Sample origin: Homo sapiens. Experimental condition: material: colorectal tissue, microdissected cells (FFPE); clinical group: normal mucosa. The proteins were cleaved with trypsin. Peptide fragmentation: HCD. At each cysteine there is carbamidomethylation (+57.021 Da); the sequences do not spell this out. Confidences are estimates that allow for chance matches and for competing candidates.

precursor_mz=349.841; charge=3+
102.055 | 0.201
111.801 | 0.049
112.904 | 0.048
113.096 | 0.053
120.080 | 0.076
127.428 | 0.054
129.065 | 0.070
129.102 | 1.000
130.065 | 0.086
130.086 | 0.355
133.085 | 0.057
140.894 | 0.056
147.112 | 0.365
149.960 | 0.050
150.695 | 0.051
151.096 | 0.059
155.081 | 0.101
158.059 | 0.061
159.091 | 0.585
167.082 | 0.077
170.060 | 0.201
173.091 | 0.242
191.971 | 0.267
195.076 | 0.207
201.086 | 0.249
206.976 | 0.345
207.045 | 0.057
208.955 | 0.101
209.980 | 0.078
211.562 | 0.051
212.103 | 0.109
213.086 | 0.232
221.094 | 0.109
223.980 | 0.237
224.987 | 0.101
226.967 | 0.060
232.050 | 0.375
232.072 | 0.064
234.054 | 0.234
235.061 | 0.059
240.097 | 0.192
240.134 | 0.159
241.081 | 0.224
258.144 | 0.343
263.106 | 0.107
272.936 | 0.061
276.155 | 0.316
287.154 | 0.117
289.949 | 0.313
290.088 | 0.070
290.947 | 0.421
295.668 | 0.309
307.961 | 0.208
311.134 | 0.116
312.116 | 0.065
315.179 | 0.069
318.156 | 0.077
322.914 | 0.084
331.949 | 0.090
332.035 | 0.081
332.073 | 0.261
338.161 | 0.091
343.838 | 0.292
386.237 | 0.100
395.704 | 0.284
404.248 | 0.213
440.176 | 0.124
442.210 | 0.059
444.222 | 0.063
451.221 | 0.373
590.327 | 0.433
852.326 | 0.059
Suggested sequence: QEAEWKEK
Confidence in the match: very strong, 99%
PTMs: none
Chemical formula: C46H70N12O16
Monoisotopic mass: 1046.5033 Da
Matched intensity: 48%
Protein match: Clathrin light chain A (CLTA, P09496)
Organism: Homo sapiens
Measured neutral mass: 1046.501 Da
Stretches of unproven order: Q1-E2, A3-E4
What each peak is: immonium E at 102.055, y1-H2O at 129.102, y1-NH3 at 130.086, y1 at 147.112, immonium W at 159.091, b2-H2O at 240.097, b2-NH3 at 241.081, y2-H2O at 258.144, y2 at 276.155, y4-NH3++ at 287.154, y4++ at 295.668, b3-H2O at 311.134, b3-NH3 at 312.116, precursor-H2O+++ at 343.838, y3-H2O at 386.237, y6++ at 395.704, y3 at 404.248, b4-H2O at 440.176, int EWK at 444.222, y7-H2O++ at 451.221, y4 at 590.327